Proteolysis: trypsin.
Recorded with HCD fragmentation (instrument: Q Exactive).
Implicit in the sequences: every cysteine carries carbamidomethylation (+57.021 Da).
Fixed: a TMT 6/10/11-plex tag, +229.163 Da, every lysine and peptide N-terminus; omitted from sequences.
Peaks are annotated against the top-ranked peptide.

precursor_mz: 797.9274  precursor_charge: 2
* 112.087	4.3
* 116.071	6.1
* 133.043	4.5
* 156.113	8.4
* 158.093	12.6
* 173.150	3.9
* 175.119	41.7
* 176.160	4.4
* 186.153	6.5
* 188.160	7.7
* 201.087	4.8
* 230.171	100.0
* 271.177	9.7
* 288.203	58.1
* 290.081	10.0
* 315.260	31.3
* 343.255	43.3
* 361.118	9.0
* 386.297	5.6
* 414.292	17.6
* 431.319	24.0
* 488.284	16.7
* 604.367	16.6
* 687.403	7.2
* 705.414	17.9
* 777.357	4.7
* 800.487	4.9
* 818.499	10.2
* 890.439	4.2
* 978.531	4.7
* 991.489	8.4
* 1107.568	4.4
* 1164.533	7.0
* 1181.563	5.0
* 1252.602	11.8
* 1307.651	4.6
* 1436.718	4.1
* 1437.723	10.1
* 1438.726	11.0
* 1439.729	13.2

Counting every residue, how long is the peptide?
Peptide length = 11 residues.

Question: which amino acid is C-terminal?
R, arginine.

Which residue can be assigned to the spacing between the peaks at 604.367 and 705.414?
The step is 101.047; threonine (T) has residue mass 101.048 and matches it.

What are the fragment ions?
immonium R-NH3 112.087, immonium C(cam) 133.043, y1-NH3 158.093, y1 175.119, EA internal 201.087, cleaved tag 230.171, y2-NH3 271.177, y2 288.203, CE internal 290.081, a1 315.260, b1 343.255, CEA internal 361.118, a2 386.297, b2 414.292, y4 488.284, b3 604.367, b4-H2O 687.403, b4 705.414, y6 777.357, b5-H2O 800.487, b5 818.499, y7 890.439, b6 978.531, y8 991.489, b7 1107.568, y9-NH3 1164.533, y9 1181.563, y10 1252.602, b9 1307.651

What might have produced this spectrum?
LAW[Trp->Kynurenin]TICEAELR - 90%

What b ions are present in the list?
b1, b2, b3, b4, b5, b6, b7 and b9.